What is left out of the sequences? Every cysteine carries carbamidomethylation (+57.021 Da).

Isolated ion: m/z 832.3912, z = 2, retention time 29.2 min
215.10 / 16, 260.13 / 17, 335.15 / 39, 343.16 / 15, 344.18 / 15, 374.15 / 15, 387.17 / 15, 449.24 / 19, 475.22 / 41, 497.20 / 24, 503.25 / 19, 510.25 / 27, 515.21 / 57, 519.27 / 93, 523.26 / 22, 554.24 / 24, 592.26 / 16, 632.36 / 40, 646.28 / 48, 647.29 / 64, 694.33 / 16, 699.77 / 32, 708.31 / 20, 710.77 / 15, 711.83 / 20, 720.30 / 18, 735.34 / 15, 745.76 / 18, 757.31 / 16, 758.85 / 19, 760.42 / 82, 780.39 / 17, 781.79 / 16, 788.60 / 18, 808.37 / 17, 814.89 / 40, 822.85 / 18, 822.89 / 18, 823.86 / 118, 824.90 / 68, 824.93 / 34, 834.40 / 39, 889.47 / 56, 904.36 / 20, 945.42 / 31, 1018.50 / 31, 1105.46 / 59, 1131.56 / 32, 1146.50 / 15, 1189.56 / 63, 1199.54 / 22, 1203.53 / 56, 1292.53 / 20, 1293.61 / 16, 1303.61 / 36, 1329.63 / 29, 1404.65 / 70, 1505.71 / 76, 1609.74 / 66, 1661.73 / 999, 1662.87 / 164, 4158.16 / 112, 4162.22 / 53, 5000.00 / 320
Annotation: 260.13 = b3+ | 335.15 = y2+ | 343.16 = b4-H2O+ | 387.17 = int. TNGN | 475.22 = b5+ | 515.21 = b6-NH3+ | 519.27 = y4+ | 632.36 = y5+ | 646.28 = b7+ | 694.33 = y12-NH3++ | 757.31 = b8-H2O+ | 760.42 = y6+ | 823.86 = precursor-NH3++ | 889.47 = y7+ | 904.36 = b9+ | 1018.50 = y8+ | 1189.56 = y10+ | 1199.54 = b12-NH3+ | 1303.61 = y11+ | 1329.63 = b13+ | 1404.65 = y12+ | 1505.71 = y13+
Sequences that fit:
* SATTNGNEEQLAICR (0.99)
Chemical formula: C65H110N22O27S; Monoisotopic mass: 1662.7631 Da; Precursor error: +2.8 ppm; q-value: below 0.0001; Observed mass: 1662.768 Da; Order not shown by the fragments: S1-A2, G6-N7, A12-I13, C14-R15

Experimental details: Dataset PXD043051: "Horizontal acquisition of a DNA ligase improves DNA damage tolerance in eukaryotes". Sampled organism(s): Adineta vaga. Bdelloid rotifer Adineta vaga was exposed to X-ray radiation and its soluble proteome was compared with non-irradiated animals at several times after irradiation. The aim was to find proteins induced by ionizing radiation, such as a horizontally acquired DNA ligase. The protease here was trypsin. Recorded on timsTOF Pro.